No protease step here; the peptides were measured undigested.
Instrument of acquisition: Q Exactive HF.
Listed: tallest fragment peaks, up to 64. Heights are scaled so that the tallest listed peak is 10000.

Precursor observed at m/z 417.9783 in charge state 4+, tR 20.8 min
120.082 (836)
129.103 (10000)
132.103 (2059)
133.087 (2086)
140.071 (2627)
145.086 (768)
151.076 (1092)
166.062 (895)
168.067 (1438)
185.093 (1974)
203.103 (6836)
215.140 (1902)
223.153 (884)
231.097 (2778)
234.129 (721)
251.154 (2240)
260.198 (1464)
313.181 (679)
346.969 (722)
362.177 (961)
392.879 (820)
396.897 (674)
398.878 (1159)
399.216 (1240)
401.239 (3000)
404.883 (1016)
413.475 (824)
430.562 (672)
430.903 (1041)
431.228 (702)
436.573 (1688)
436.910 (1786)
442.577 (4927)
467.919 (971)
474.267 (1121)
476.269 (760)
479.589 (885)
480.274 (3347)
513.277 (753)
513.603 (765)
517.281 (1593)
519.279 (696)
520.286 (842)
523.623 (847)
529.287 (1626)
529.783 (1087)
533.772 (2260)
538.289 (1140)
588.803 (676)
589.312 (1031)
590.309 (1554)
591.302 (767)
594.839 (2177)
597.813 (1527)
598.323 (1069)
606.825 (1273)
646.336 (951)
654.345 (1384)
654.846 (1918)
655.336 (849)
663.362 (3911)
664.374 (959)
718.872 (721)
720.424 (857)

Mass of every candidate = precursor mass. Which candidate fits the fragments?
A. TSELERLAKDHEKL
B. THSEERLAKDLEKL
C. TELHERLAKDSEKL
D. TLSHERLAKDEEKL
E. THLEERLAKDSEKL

Candidate C. Matching the b and y ions to the spectrum gives 3 for A, 3 for B, 11 for C, 4 for D and 7 for E.

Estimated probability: 99%
Ions assigned:
y1+: 132.103
a2+: 203.103
b2+: 231.097
y2+: 260.198
y10+++: 396.897
prec-H2O++++: 413.475
b7-H2O++: 431.228
y11+++: 442.577
y4+: 476.269
y12+++: 480.274
b13+++: 513.277
b10-NH3++: 588.803
y5+: 591.302
y10++: 594.839
y11-H2O++: 654.345
y11-NH3++: 654.846
y11++: 663.362